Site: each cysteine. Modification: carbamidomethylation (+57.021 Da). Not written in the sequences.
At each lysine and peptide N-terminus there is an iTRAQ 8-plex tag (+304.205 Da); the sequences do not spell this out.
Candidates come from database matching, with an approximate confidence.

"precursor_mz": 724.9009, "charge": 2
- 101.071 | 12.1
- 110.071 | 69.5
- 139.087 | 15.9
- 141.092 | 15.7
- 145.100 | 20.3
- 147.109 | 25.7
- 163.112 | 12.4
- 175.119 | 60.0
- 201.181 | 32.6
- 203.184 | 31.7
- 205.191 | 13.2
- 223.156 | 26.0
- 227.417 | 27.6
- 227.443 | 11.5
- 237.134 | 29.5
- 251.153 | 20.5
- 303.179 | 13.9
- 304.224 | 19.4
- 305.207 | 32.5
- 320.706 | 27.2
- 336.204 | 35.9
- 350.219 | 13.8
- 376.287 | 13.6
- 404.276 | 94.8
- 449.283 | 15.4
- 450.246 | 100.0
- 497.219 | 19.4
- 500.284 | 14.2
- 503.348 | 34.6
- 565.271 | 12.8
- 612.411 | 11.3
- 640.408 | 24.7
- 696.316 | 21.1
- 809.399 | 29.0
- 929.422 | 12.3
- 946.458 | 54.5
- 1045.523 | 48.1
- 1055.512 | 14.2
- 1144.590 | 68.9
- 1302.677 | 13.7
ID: VVHIMDFQR
Reliability: 99%
Not ruled out: -
PTMs: only the fixed ones
Molecular formula: C58[13C]7H105N18[15N]O16S
Calculated mass: 1447.7913 Da
Explained intensity: 63%
From protein: Matrin-3 (MATR3, A0A8C2PFC6)
Taxon: Capra hircus
Measured neutral mass: 1447.787 Da
Peak annotations:
175.12,y1
303.18,y2
450.25,y3
565.27,y4
696.32,y5
809.40,y6
946.46,y7
1045.52,y8
404.28,b1
503.35,b2
640.41,b3
500.28,b6 2+
929.42,y7-NH3
376.29,a1
612.41,a3
223.16,HI-CO internal
237.13,VH internal
251.15,HI internal
350.22,VHI internal
497.22,HIMD internal
101.07,imm Q
110.07,imm H

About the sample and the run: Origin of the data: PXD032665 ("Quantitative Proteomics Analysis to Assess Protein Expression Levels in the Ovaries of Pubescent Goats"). The biological source of the sample is Capra hircus. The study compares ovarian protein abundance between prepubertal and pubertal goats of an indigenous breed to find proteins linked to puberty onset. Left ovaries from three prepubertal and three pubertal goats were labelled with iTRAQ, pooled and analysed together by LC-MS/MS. The sample: strain: Anhui white goat; material: ovary; itraq mix: prepubertal and pubertal ovaries. The protein sample was treated with trypsin for digestion. The measurements were made on Q Exactive HF.